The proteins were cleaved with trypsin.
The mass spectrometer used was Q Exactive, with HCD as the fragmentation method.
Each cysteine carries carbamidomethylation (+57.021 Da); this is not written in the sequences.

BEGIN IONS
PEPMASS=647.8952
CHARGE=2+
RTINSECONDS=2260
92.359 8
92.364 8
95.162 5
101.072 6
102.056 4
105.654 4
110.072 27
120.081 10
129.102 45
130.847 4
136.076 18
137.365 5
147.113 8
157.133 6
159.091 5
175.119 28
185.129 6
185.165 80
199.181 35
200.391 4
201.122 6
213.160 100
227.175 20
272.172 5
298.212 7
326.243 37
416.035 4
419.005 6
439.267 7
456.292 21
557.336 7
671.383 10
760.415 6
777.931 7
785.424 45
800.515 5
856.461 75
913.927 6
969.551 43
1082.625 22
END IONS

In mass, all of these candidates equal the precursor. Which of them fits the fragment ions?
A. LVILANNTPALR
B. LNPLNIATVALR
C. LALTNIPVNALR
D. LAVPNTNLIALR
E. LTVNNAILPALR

Answer: A

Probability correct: 0.99
Ions assigned:
- 213.160: b2
- 185.165: a2
- 856.461: y8
- 785.424: y7
- 969.551: y9
- 326.243: b3
- 199.181: int IL-CO
- 175.119: y1
- 1082.625: y10
- 456.292: y4
- 227.175: int IL
- 671.383: y6
- 439.267: y4-NH3
- 557.336: y5
- 298.212: int ILA
- 185.129: int LA
- 157.133: int LA-CO